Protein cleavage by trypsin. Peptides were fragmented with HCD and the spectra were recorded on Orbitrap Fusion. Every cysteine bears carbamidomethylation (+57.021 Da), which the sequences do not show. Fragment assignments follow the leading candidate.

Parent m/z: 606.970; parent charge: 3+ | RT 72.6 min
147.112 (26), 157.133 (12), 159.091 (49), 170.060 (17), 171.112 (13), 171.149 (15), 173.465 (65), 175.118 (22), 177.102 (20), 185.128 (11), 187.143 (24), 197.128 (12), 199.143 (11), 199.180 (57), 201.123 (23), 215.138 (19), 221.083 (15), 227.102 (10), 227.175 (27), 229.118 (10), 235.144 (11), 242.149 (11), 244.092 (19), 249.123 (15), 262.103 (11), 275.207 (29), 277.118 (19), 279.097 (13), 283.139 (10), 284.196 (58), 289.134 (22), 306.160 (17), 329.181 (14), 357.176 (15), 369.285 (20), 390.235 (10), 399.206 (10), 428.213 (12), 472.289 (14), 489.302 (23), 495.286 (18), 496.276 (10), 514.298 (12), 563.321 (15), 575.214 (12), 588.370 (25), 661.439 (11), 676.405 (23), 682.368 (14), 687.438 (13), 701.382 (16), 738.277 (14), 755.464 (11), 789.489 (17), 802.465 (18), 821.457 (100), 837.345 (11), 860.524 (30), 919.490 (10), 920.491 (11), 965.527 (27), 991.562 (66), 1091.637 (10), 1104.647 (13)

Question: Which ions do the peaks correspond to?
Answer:
  147.112 y1 +K
  275.207 y2 +K
  390.235 y3 +D
  489.302 y4 +V
  588.370 y5 +V
  687.438 y6 +V
  802.465 y7 +D
  965.527 y8 +Y
  306.160 a2
  159.091 W immonium

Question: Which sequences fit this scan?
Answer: WFEEYVYDVVVDKK
Reliability: very high

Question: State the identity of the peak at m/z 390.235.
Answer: The ion y3 gives the peak at m/z 390.235; it corresponds to the last 3 residues (DKK), charge 1+.